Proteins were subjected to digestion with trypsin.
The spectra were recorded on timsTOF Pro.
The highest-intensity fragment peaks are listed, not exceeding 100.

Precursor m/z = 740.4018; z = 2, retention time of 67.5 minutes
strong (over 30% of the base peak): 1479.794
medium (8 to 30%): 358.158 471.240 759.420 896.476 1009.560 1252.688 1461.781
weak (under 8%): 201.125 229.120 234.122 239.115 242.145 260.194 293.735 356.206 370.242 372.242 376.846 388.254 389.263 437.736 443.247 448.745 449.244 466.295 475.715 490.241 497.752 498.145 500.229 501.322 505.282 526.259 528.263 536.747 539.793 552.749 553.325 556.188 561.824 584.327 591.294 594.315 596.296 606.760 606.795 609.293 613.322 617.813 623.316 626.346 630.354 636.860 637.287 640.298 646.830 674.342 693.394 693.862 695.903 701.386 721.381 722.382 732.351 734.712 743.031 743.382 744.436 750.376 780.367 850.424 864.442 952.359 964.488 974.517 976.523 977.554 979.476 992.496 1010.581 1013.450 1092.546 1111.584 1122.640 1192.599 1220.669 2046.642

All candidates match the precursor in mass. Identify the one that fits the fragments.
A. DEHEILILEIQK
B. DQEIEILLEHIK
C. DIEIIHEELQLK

DIEIIHEELQLK, option C. Number of matched b and y ions: 4 for A, 1 for B and 19 for C.

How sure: 0.99
Ions assigned: a2+ 201.125, b2+ 229.120, y2+ 260.194, b3+ 358.158, y3-H2O+ 370.242, y3+ 388.254, a4+ 443.247, y7++ 448.745, y7++ isotope 449.244, b4+ 471.240, b8++ 490.241, int EELQ 500.229, y8++ 505.282, y9++ 561.824, b5+ 584.327, y10++ 626.346, b6+ 721.381, y6+ 759.420, b7+ 850.424, y7+ 896.476, b8+ 979.476, y8+ 1009.560, b9+ 1092.546, y9+ 1122.640, precursor+ 1479.794